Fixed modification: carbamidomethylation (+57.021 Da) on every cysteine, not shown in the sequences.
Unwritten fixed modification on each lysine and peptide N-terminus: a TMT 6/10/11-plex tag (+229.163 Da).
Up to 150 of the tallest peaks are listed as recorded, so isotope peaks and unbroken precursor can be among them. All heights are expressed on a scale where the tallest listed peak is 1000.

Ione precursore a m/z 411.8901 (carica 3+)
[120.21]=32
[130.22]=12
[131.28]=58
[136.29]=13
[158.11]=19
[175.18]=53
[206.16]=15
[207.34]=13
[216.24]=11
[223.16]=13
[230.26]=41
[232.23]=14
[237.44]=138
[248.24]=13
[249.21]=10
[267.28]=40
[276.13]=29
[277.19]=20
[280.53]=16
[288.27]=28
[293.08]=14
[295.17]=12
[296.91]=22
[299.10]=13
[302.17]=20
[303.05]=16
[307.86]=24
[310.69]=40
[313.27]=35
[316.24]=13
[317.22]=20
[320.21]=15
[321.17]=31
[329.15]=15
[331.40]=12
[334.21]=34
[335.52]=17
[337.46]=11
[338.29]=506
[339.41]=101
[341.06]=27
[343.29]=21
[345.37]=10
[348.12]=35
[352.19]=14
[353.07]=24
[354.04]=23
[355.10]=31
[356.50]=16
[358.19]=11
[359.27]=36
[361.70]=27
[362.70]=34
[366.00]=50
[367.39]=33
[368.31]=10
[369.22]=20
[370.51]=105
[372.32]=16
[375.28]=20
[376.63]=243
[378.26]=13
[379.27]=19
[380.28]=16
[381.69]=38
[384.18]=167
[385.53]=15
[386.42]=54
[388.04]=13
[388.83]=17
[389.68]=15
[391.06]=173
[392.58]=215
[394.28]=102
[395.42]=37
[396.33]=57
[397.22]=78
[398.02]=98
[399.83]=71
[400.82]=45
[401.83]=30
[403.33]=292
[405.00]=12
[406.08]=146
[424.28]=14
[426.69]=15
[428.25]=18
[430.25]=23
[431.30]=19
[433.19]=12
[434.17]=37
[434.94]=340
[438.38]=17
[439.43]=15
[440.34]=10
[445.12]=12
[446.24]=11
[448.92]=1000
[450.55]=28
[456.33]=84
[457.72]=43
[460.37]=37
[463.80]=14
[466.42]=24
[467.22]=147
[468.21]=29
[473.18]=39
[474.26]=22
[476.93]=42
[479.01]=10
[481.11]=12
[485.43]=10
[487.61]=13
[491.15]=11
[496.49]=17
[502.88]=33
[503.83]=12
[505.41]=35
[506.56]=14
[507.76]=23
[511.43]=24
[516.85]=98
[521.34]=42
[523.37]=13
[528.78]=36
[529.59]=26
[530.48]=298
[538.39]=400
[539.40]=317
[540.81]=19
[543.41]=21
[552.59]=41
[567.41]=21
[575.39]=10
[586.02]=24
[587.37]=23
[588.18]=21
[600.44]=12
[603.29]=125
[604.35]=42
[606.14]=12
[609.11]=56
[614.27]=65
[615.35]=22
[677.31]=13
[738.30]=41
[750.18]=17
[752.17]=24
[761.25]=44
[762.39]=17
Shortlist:
1) SRFFEYR, 98%
Modified residues: only the fixed ones
Precursor mass error: -1.6 ppm
Bonds covered: 5 of 6
From protein: Glycine amidinotransferase, mitochondrial (GATM, P50440)
Species: Homo sapiens
Stretches of unproven order: S1-R2
Peak labels:
y1: 175.18
b2^2+: 237.44
y2: 338.29
b4^2+: 384.18
p-H2O^3+: 406.08
b5^2+: 448.92
b2-NH3: 456.33
y3: 467.22
y3 isotope: 468.21
b6^2+: 530.48
b3-NH3: 603.29
b3-NH3 isotope: 604.35
y4: 614.27
y4 isotope: 615.35

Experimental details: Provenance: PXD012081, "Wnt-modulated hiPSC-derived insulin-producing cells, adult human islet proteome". The biological source of the sample is Homo sapiens. Sample details: run type: fraction series; material: hiPSC-derived pancreatic endocrine cells and adult pancreatic islets (mixed in TMT pool); extract: basic pH reversed-phase peptide fraction. Digestion protease: trypsin. Fragment spectra were generated by CID and measured on Orbitrap Fusion. Fragment tolerance: 0.5 m/z.